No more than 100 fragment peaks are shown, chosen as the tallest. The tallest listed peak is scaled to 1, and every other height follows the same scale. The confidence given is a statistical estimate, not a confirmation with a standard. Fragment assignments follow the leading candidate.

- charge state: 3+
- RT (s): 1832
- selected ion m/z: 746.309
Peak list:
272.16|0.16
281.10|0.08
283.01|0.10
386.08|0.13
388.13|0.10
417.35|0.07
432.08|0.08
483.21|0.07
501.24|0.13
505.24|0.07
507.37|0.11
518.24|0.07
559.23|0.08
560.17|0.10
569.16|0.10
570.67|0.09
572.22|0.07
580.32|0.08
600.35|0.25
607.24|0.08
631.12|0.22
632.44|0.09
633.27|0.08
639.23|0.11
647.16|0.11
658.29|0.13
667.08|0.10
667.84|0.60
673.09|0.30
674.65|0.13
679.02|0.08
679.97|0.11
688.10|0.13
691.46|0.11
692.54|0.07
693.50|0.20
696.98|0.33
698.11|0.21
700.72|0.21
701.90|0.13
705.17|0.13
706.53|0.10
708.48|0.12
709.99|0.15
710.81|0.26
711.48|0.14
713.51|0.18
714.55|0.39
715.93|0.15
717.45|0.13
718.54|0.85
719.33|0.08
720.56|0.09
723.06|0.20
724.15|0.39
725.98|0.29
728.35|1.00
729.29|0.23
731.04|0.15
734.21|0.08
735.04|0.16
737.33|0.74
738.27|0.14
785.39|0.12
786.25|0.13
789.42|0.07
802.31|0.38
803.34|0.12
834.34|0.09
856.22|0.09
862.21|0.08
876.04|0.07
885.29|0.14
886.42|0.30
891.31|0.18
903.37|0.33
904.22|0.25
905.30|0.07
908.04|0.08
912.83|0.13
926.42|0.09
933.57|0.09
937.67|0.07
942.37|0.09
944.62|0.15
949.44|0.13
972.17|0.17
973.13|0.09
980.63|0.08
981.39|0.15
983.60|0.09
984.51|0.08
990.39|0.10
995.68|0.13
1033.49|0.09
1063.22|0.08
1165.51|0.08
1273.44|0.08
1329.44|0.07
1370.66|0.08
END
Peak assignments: 718.54 [y13 2+] | 667.84 [y12 2+] | 802.31 [b7] | 903.37 [b8] | 891.31 [y8] | 272.16 [y2] | 885.29 [b8-H2O] | 386.08 [y3] | 501.24 [y4] | 803.34 [b7 iso1] | 990.39 [y9] | 933.57 [y17 2+] | 834.34 [y7] | 926.42 [b17 2+] | 983.60 [b18 2+] | 1329.44 [b12-NH3] | 483.21 [y4-H2O] | 876.04 [y16 2+] | 572.22 [y5]
What it could be:
  NQEDSEVTPSC[Carbamidomethyl]VGDM[Oxidation]ADNPR (secure)
Elemental formula: C86H137N27O39S2 | Cleavages seen: 11 of 19 | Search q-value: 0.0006 | Observed mass: 2235.905 Da

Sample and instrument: Organism: Mus musculus. Recorded for this sample: material: aortic arch; genotype: Ldlr knockout; medium: high-fat diet; time: 15 weeks of treatment; treatment: control antisense oligonucleotide (ASO-CT). Enzyme used for proteolysis: trypsin. Recorded with CID fragmentation (instrument: Orbitrap Fusion Lumos). Fragments were measured at unit resolution, so match them within 0.5 m/z.